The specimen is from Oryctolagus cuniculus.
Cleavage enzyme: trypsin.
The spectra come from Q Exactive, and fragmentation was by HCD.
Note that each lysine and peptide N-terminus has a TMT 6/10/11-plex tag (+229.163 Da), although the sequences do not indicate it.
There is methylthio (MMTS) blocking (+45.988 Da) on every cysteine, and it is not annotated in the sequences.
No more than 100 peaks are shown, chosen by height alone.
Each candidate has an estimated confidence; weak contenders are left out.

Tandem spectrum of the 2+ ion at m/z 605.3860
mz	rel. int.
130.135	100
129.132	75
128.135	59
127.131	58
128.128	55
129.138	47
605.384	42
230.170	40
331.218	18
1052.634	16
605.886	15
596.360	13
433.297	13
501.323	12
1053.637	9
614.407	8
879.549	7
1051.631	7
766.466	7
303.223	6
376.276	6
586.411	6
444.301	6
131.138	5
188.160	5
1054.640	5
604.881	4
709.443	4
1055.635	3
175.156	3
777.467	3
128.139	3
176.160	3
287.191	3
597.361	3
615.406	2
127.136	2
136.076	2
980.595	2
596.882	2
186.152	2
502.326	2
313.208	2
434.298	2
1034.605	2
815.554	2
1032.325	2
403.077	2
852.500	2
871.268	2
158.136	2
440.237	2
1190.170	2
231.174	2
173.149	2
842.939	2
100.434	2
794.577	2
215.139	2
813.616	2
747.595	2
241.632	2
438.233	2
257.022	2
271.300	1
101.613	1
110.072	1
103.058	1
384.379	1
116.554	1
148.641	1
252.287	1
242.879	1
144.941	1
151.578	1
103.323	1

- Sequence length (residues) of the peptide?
  7 amino acid residues.

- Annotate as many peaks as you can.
  reporter ion (130.135); reporter ion (129.132); reporter ion (128.135); reporter ion (127.131); reporter ion (128.128); reporter ion (129.138); prec 2+ (605.384); cleaved tag (230.170); b1 (331.218); prec 2+ 13C (605.886); y3 (596.360); y2 (433.297); b3 (501.323); b4 (614.407); y6 (879.549); y5 (766.466); a1 (303.223); y1 (376.276); a4 (586.411); b2 (444.301); reporter ion (131.138); y4 (709.443); b5 (777.467); reporter ion (128.139); y3 13C (597.361); b4 13C (615.406); reporter ion (127.136); immonium Y (136.076); b3 13C (502.326); y2 13C (434.298); cleaved tag 13C (231.174)

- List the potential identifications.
  TLGIYGK
Estimated confidence: 0.99

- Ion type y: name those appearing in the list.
  y1, y2, y3, y4, y5 and y6.

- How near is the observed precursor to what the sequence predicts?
  Since the calculated m/z is 605.3840, the error works out to +3.3 ppm.

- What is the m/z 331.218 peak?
  The peak at m/z 331.218 is assigned to b1, which represents the first residue (T), charge 1+.